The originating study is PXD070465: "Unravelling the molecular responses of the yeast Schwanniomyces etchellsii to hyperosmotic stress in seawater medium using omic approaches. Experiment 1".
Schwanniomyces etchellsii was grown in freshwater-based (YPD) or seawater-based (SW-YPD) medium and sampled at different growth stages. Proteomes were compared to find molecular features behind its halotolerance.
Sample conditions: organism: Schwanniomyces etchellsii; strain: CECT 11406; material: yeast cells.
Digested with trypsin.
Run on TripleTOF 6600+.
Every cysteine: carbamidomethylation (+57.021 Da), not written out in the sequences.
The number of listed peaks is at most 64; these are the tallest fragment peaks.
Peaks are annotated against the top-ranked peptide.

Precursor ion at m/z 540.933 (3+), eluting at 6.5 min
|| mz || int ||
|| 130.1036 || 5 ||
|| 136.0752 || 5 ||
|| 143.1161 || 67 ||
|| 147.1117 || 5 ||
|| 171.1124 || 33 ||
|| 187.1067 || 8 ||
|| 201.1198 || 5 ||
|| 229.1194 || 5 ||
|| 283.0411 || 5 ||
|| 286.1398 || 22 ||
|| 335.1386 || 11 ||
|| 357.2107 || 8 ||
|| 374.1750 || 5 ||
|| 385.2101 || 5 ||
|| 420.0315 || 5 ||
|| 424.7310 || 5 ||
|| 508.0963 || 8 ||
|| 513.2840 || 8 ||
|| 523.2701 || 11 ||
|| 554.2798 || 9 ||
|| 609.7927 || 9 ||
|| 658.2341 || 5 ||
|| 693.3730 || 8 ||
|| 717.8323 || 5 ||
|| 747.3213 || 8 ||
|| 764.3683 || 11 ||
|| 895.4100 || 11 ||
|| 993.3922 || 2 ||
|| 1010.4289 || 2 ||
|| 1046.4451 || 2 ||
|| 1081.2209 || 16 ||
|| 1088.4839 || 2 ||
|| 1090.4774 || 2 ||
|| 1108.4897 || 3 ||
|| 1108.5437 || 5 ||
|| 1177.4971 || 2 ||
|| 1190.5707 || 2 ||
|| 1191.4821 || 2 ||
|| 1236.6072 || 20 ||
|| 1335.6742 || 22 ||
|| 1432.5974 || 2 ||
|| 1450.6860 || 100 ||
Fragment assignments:
y1 +K: 147.1117
y6: 693.3730
y10²⁺: 554.2798
y11 +E: 1236.6072
y12 +V: 1335.6742
y13 +D: 1450.6860
b2 +GL: 171.1124
b3 +D: 286.1398
b4 +V: 385.2101
y11-H2O²⁺: 609.7927
a2: 143.1161
int(LD): 229.1194
Candidate peptides:
#1 GLDVEGDNKSEAMKK - 0.90
Modifications: none
Theoretical neutral mass: 1619.7825 Da
Share of listed intensity explained: 63%
Cleavages seen: 6 of 14
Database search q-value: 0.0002
Order not fixed by the main ion series: G1-L2, G6-K9, S10-K14